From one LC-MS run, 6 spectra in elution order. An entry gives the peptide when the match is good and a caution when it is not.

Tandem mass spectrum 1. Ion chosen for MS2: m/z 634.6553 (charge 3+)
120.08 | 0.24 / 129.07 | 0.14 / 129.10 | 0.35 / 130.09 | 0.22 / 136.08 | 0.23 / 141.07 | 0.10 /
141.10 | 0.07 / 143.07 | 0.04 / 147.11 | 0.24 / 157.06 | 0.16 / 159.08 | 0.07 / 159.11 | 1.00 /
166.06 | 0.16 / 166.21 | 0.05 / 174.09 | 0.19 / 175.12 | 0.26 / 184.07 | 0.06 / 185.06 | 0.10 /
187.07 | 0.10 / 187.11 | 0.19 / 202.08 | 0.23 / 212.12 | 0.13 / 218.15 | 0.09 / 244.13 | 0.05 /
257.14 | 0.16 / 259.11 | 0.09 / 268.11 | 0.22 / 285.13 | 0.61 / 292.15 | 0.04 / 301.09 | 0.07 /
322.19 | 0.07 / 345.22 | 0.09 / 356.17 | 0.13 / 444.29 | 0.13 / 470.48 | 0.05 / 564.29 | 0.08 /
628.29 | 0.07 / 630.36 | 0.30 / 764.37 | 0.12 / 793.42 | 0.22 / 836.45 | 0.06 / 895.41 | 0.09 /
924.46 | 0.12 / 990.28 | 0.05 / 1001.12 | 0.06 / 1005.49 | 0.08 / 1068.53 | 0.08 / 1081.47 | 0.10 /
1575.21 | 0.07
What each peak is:
  147.11 y1 +K
  218.15 y2 +A
  1005.49 y9
  285.13 b2 +FH
  143.07 b2(2+)
  356.17 b3 +A
  628.29 b6 +GTN
  129.10 y1-H2O
  130.09 y1-NH3
  257.14 a2
  120.08 imm. F
  136.08 imm. Y
Best hit: FHAGTNVGLGTDHTLYAK (0.90)
Error: +0.5 ppm
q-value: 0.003
Precursor neutral mass: 1900.944 Da
Order taken from the database: F1-H2, G4-N6, V7-L9, G10-Y16

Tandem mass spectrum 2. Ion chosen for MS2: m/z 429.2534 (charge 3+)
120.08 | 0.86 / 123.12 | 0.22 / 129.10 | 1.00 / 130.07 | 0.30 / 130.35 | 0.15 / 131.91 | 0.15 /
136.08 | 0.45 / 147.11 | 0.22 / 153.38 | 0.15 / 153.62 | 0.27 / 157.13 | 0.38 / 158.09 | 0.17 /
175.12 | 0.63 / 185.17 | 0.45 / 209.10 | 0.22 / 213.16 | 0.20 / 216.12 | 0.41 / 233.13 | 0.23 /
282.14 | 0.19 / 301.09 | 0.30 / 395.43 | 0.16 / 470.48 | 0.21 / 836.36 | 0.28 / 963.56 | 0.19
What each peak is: nothing assigned
Best hit: unknown
Precursor neutral mass: 1284.738 Da

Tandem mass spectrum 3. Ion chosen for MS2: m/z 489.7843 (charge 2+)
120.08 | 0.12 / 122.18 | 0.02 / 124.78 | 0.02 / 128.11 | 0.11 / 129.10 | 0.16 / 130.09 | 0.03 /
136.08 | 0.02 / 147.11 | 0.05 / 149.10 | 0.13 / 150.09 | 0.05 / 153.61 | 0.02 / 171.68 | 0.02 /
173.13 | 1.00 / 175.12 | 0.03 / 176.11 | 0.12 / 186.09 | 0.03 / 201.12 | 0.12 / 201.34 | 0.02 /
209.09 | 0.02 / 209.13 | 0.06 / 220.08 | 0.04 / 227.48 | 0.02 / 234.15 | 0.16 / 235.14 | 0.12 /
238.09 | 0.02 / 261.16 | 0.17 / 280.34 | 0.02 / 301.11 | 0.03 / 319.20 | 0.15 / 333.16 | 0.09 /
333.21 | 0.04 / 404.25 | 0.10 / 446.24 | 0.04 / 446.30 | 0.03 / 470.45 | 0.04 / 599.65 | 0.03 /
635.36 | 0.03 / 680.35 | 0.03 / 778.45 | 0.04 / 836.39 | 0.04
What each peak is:
  147.11 y1 +K
  234.15 y2 +S
  333.21 y3 +V
  446.30 y4 +L
  778.45 y7 +ANF
  201.12 b2 +TV
  129.10 y1-H2O
  130.09 y1-NH3
  173.13 a2
  186.09 int(AN)
  261.16 int(FL)
  333.16 int(ANF)
  446.24 int(ANFL)
  120.08 imm. F
Best hit: TVANFLVSK (0.85)
Error: -0.5 ppm
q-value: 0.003
Precursor neutral mass: 977.554 Da
Order taken from the database: T1-V2, A3-F5

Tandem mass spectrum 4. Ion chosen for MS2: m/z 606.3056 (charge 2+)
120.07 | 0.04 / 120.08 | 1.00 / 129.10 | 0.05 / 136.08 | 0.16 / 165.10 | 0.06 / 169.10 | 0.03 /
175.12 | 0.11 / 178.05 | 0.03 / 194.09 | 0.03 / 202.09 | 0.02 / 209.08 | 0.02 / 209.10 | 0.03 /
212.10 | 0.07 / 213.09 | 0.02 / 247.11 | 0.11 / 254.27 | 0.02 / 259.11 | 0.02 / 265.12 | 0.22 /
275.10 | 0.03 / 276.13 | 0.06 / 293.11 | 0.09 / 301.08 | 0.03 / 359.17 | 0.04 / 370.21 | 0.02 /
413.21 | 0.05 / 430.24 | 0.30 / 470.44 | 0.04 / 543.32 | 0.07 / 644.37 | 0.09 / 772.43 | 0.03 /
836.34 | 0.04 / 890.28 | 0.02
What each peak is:
  175.12 y1 +R
  430.24 y4 +PAS
  543.32 y5 +I
  644.37 y6 +T
  772.43 y7 +Q
  293.11 b2 +EY
  413.21 y4-NH3
  275.10 b2-H2O
  265.12 a2
  169.10 int(PA)
  276.13 int(FQ)
  120.08 imm. F
  136.08 imm. Y
Best hit: EYFQTIPASR (0.95)
Error: -1.3 ppm
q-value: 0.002
Precursor neutral mass: 1210.597 Da
Order taken from the database: E1-Y2, P7-S9

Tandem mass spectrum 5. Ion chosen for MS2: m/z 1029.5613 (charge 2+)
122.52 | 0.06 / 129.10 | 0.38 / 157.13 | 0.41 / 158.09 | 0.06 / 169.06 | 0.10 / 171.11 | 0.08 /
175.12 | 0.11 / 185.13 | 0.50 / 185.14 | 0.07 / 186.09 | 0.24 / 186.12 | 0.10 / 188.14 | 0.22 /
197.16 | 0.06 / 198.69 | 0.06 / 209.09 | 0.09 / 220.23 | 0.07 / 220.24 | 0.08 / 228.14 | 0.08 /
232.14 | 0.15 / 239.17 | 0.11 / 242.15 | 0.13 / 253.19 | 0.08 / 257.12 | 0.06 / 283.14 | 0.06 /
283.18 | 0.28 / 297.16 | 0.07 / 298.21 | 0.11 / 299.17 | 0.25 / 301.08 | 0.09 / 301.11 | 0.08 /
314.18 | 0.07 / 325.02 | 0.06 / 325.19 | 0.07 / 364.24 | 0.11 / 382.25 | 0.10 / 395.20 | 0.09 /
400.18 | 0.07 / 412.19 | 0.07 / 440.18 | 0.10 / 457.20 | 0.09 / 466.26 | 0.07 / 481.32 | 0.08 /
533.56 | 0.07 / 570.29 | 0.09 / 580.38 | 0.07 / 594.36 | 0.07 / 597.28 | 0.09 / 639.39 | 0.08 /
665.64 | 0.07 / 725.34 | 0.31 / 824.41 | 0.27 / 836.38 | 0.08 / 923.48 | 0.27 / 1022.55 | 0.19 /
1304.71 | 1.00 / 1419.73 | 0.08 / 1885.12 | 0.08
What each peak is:
  175.12 y1 +R
  232.14 y2 +G
  395.20 y3 +Y
  597.28 y5 +AM
  725.34 y7 +GA
  824.41 y8 +V
  923.48 y9 +V
  1022.55 y10 +V
  1304.71 y13 +PGK
  1419.73 y14 +D
  185.13 b2 +AL
  298.21 b3 +L
  639.39 b7
  158.09 y1-NH3
  466.26 b5-NH3
  157.13 a2
  171.11 int(LG)
  186.09 int(GQ)
  186.12 int(GK)
  228.14 int(VGA)
  283.18 int(PGK)
  299.17 int(LGQ)
  382.25 int(PGKV)
  400.18 int(QGVD)
  580.38 int(PGKVVV)
Best hit: ALLGQGVDPGKVVVGAAMYGR (0.99)
Error: -0.6 ppm
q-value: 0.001
Precursor neutral mass: 2057.108 Da
Order taken from the database: A1-L2, G4-V7, P9-K11, G15-A16, A17-M18

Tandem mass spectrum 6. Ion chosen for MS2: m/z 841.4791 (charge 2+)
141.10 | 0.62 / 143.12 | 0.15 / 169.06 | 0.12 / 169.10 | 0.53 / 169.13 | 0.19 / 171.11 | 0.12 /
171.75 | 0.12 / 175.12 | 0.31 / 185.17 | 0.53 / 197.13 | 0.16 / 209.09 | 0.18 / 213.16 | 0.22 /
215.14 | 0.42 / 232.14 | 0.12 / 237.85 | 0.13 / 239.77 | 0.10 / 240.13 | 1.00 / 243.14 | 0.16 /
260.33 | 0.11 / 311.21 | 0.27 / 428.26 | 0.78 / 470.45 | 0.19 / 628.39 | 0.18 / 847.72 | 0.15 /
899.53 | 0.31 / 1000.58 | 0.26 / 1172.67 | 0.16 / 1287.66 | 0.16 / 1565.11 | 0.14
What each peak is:
  175.12 y1 +R
  232.14 y2 +G
  428.26 y4 +PV
  628.39 y6 +SI
  899.53 y9 +GTL
  1000.58 y10 +T
  243.14 b2 +EL
  215.14 a2
  240.13 int(PAA)
Best hit: ELTPAAVTGTLSIPVGR (0.90)
Error: +1.6 ppm
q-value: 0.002
Precursor neutral mass: 1680.944 Da
Order taken from the database: E1-L2, T3-V7, G9-L11, S12-I13, P14-V15

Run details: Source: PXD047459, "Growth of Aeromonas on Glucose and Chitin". Species listed for the study: Aeromonas bestiarum and Aeromonas rivuli. Two Aeromonas strains found in drinking water distribution systems were grown in biological triplicate shake flasks on M9 minimal medium with either glucose or amorphous chitin as the sole carbon (and, for chitin, nitrogen) source. Cell pellets and culture supernatants (secretome) were harvested at the growth plateau and analysed by label-free quantitative shotgun proteomics. The aim was to find the enzymes, transporters and pathways used to degrade and use chitin. Recorded for this sample: strain: DSM 13956; material: culture supernatant (secretome); medium: M9 minimal medium with amorphous chitin 0.5 g/L. Protein cleavage by trypsin. The measurements used Q Exactive HF as the mass spectrometer and HCD for fragmentation.